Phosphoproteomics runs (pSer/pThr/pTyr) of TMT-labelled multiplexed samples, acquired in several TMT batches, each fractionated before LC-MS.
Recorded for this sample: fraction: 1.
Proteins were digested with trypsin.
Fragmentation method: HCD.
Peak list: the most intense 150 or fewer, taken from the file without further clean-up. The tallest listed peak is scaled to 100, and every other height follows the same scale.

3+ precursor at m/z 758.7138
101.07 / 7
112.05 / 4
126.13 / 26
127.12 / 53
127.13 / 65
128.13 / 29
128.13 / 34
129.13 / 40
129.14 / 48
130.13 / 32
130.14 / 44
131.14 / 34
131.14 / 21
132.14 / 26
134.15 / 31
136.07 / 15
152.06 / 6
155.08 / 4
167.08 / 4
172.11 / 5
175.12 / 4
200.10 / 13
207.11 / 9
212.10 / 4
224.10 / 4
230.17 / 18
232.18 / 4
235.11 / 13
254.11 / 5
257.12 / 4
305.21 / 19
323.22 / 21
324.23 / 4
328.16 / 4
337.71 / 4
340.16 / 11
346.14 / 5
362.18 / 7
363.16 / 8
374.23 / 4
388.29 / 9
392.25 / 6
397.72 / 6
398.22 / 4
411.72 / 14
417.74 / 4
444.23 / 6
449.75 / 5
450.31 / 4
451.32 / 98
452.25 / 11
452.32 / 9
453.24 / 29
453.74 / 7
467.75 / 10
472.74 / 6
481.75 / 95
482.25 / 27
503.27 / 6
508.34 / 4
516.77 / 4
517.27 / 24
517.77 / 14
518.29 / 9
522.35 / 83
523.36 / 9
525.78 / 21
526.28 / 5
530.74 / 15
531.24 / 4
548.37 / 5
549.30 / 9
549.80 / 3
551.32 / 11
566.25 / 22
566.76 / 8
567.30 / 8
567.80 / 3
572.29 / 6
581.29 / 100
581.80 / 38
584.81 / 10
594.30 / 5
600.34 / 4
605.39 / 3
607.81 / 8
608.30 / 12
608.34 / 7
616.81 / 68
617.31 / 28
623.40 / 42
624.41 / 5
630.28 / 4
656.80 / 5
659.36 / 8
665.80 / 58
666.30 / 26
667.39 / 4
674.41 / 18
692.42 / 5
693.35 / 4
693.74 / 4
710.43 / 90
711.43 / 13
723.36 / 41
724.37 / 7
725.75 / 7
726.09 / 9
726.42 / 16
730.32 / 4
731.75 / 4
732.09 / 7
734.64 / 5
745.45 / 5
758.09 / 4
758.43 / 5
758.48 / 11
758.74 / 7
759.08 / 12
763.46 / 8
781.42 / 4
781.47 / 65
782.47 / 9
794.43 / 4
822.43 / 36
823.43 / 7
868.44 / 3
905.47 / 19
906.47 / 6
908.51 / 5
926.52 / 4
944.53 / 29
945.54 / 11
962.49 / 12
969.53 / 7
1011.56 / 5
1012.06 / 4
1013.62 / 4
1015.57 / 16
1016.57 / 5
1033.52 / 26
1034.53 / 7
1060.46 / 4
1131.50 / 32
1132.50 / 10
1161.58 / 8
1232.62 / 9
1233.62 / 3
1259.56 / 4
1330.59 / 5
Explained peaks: 101.07 immonium Q; 126.13 tag reporter; 127.12 tag reporter; 127.13 tag reporter; 128.13 tag reporter; 128.13 tag reporter; 129.13 tag reporter; 129.14 tag reporter; 130.13 tag reporter; 130.14 tag reporter; 131.14 tag reporter; 131.14 tag reporter; 132.14 tag reporter; 134.15 tag reporter; 136.07 immonium Y; 172.11 internal AQ-28; 200.10 internal AQ; 207.11 internal AY-28; 235.11 internal AY; 257.12 internal GAQ; 305.21 intact tag; 328.16 internal GAQA; 363.16 internal QAY; 451.32 y1; 452.25 b1; 452.32 y1 isotope; 522.35 y2; 523.36 y2 isotope; 551.32 b2; 605.39 y3-18; 608.30 y15(3+); 608.34 b3; 623.40 y3; 624.41 y3 isotope; 659.36 b4-64; 692.42 y4-18; 710.43 y4; 711.43 y4 isotope; 723.36 b4; 724.37 b4 isotope; 758.43 b5-64; 763.46 y5-18; 781.47 y5; 782.47 y5 isotope; 794.43 a5; 822.43 b5; 823.43 b5 isotope; 905.47 b6-98; 906.47 b6-98 isotope; 926.52 y6-18; 944.53 y6; 945.54 y6 isotope; 962.49 b7-98; 1015.57 y7; 1016.57 y7 isotope; 1033.52 b8-98; 1034.53 b8-98 isotope; 1060.46 b7; 1131.50 b8; 1132.50 b8 isotope; 1161.58 b9-98; 1232.62 b10-98; 1233.62 b10-98 isotope; 1259.56 b9; 1330.59 b10
Shortlist:
#1 (tmtpro)-M(ox)VGDVT(ph)GAQAYASTAK(tmtpro) [0.99]
Mods: a TMTpro tag on the N-terminus, oxidation on M1, phosphorylation on T6 and a TMTpro tag on K16
Precursor mass error: -2.8 ppm
Explained intensity: 58%
Bond coverage: 14 of 15
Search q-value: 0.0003
Precursor neutral mass: 2273.120 Da
Residues whose order the peaks leave open: T6-G7